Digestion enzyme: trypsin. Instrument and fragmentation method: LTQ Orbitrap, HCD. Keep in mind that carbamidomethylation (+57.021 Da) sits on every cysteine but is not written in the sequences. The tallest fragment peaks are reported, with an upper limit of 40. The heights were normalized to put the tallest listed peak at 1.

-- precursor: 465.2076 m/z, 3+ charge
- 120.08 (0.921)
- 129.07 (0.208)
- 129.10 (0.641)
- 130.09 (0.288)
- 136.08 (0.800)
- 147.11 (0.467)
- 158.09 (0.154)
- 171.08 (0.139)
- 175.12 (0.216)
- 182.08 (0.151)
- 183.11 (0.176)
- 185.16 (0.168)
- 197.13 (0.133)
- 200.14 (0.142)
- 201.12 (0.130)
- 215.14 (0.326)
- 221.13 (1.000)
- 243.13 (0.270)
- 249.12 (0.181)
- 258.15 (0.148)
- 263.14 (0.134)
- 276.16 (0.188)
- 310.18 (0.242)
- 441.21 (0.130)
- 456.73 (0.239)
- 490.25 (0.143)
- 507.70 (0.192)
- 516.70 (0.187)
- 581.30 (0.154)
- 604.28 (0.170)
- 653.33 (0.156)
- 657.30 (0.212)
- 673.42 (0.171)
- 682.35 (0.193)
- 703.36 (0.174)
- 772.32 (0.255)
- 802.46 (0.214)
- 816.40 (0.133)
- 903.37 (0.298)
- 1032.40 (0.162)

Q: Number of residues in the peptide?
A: 11 residues long.

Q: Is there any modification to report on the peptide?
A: Modifications to report: none.

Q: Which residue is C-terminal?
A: It is arginine (R).

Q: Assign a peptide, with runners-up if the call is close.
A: TFIEMDSHEER
How sure: 0.99
Lower-ranked matches: none in contention

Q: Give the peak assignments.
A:
175.12	y1
657.30	y5
772.32	y6
903.37	y7
1032.40	y8
516.70	y8(2+)
249.12	b2
158.09	y1-NH3
507.70	y8-H2O(2+)
604.28	b5-H2O
221.13	a2
120.08	immonium F